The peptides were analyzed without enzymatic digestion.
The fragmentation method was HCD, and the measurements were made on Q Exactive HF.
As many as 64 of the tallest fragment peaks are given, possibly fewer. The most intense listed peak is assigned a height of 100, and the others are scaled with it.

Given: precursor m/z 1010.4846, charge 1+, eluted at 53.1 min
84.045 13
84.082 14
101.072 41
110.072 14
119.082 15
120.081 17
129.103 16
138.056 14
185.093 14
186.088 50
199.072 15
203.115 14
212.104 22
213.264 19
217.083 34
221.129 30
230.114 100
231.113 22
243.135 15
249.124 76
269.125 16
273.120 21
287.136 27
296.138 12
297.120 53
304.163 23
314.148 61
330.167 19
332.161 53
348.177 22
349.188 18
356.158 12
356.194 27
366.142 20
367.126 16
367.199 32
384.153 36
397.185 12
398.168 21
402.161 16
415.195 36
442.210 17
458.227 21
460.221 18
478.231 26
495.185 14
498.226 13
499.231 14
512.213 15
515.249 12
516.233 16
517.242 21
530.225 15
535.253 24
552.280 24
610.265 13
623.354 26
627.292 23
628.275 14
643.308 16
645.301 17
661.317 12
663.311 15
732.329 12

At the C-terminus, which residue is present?
The residue is leucine or isoleucine (L/I).

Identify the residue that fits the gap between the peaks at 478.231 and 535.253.
The two peaks differ by 57.022; this matches glycine (G), residue mass 57.021.

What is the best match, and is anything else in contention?
FTTQGQSEL - high, 99%

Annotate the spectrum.
348.18 [y3], 661.32 [y6], 249.12 [b2], 478.23 [b4], 535.25 [b5], 663.31 [b6], 243.14 [y2-H2O], 330.17 [y3-H2O], 458.23 [y4-H2O], 515.25 [y5-H2O], 516.23 [y5-NH3], 643.31 [y6-H2O], 460.22 [b4-H2O], 517.24 [b5-H2O], 645.30 [b6-H2O], 732.33 [b7-H2O], 221.13 [a2], 269.13 [int. TQG-H2O], 273.12 [int. GQS], 287.14 [int. TQG], 314.15 [int. QGQ], 402.16 [int. GQSE], 415.20 [int. TQGQ], 84.05 [imm. E-H2O], 101.07 [imm. Q], 120.08 [imm. F]

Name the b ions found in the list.
b2, b4, b5 and b6.

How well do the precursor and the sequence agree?
The theoretical value, m/z 1010.4789, yields a relative error of +5.6 ppm.

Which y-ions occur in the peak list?
y3 and y6.

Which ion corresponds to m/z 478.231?
The peak at m/z 478.231 belongs to b4, i.e. the first 4 residues (FTTQ), charge 1+.